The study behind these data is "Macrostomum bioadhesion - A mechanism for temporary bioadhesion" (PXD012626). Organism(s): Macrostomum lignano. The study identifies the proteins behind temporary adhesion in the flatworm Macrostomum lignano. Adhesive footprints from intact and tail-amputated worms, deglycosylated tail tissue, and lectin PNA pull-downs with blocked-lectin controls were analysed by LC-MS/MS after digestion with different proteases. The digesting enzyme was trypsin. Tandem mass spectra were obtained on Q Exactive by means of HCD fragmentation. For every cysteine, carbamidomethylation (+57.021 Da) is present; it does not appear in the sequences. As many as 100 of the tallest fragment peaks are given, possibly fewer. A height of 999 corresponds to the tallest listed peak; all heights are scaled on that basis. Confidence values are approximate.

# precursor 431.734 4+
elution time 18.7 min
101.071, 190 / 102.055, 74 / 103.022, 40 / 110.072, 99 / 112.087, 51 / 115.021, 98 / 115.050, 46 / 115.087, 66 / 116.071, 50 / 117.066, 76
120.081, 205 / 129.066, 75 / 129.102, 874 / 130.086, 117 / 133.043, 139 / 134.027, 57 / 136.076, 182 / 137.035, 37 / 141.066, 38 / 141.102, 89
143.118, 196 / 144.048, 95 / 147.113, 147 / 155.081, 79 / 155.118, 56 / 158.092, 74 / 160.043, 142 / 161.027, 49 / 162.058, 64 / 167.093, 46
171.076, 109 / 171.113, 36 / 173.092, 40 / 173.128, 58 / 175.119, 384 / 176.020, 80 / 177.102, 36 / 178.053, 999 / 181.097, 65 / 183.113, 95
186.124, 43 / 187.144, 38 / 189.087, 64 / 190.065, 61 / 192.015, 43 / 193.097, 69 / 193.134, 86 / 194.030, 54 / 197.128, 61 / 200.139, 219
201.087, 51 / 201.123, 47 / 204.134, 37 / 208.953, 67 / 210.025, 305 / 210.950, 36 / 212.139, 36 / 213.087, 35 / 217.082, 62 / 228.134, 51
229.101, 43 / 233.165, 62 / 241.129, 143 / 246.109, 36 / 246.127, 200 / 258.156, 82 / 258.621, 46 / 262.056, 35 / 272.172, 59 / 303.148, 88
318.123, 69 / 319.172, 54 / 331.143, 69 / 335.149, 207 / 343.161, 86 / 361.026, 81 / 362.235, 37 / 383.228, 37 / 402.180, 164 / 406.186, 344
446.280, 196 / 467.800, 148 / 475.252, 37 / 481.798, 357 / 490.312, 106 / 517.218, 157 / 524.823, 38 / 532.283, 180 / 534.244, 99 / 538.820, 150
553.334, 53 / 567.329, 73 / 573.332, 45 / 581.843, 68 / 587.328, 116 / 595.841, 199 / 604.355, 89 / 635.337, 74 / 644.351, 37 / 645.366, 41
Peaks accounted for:
175.119  y1
335.149  y2
406.186  y3
534.244  y4
258.156  b2
362.235  b6^2
446.280  b8^2
481.798  b9^2
538.820  b10^2
567.329  b11^2
595.841  b12^2
158.092  y1-17
318.123  y2-17
517.218  y4-17
241.129  b2-17
587.328  b12-17^2
101.071  Imm-Q
112.087  Imm-R-17
133.043  Imm-C(cam)
Candidate sequences:
1) TRPVLRPAANGGQACR (99%)
Modified residues: only the fixed ones; Elemental formula: C70H122N28O21S; Explained intensity: 28%; Bonds covered: 10 of 15; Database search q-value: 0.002; Order not fixed by the main ion series: T1-R2, P3-R6, P7-A8